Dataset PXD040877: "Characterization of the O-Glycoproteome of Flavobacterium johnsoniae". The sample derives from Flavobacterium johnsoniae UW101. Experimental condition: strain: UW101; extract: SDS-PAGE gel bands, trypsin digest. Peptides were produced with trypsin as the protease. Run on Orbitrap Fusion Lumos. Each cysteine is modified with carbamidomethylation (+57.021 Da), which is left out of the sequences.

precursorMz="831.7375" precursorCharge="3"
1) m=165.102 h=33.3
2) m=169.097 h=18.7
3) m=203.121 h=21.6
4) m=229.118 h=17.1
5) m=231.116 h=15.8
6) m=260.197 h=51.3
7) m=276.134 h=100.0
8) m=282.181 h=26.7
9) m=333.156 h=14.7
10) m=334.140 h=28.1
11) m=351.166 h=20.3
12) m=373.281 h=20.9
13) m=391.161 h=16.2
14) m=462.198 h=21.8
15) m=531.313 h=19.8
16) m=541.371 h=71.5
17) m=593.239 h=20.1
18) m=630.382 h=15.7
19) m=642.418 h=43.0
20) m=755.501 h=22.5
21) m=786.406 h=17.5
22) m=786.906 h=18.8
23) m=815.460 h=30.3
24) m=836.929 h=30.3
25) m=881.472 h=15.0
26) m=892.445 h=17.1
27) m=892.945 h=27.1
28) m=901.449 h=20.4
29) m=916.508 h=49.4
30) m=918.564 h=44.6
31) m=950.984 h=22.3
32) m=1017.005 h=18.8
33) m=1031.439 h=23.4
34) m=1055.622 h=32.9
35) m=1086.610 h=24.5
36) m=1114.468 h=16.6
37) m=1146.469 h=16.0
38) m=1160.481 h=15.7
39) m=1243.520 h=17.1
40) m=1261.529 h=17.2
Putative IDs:
  ADFQMVETGTDNEHYITPALLK (0.99)
Theoretical neutral mass: 2492.1893 Da
Precursor error: +0.5 ppm
Share of listed intensity explained: 68%
Bonds covered: 13 of 21
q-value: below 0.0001
Protein: Putative tail fiber protein gp53-like C-terminal domain-containing protein (Fjoh_2057, A5FI81)
Position in protein: 38-59
Species: Flavobacterium johnsoniae
Observed mass: 2492.191 Da
Stretches of unproven order: A1-F3, G9-E13, P18-A19, L21-K22
Ions assigned: int. PA at 169.10 | int. MV-CO at 203.12 | int. VE at 229.12 | int. MV at 231.12 | y(2) at 260.20 | int. FQ at 276.13 | int. PAL at 282.18 | b(3) at 334.14 | y(3) at 373.28 | int. DFQ at 391.16 | b(4) at 462.20 | y(5) at 541.37 | b(5) at 593.24 | y(6) at 642.42 | y(7) at 755.50 | y(14)(2+) at 786.41 | y(14)(2+) 13C at 786.91 | y(15)(2+) at 836.93 | y(16)-H2O(2+) at 892.45 | y(16)-NH3(2+) at 892.95 | y(16)(2+) at 901.45 | y(8) at 918.56 | y(17)(2+) at 950.98 | y(9) at 1055.62